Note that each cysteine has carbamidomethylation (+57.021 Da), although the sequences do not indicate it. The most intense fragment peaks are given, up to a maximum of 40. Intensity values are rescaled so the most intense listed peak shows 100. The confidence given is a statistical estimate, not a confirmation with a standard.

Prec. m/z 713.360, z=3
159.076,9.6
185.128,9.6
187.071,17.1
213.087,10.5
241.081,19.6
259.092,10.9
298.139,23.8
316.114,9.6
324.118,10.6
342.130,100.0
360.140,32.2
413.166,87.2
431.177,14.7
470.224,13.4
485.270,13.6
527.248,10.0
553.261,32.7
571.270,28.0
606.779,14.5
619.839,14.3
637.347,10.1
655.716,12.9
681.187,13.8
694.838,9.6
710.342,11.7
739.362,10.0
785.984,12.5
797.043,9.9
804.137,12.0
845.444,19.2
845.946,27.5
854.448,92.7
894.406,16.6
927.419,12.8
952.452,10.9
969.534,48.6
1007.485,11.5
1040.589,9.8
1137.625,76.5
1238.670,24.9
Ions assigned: 969.53 y8; 485.27 y8(2+); 1137.63 y10; 1238.67 y11; 619.84 y11(2+); 854.45 y16(2+); 259.09 b2; 360.14 b3; 431.18 b4; 845.44 y16-H2O(2+); 241.08 b2-H2O; 342.13 b3-H2O; 413.17 b4-H2O; 298.14 int(PAE); 470.22 int(PAETA); 571.27 int(PAETAT); 845.95 y16-H2O(2+) iso1
ID: [+42.0106]-SETAPAETATPAPVEKSPAK[+114.0429] (prob. 75%); else [+42.0106]-SETAPAETATPAPVEK[+114.0429]SPAK (prob. 15%)
Precursor neutral mass: 2137.058 Da

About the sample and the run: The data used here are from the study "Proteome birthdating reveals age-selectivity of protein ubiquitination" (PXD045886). This one is from Homo sapiens. Protease used: trypsin. Instrument: Orbitrap Fusion Lumos, HCD.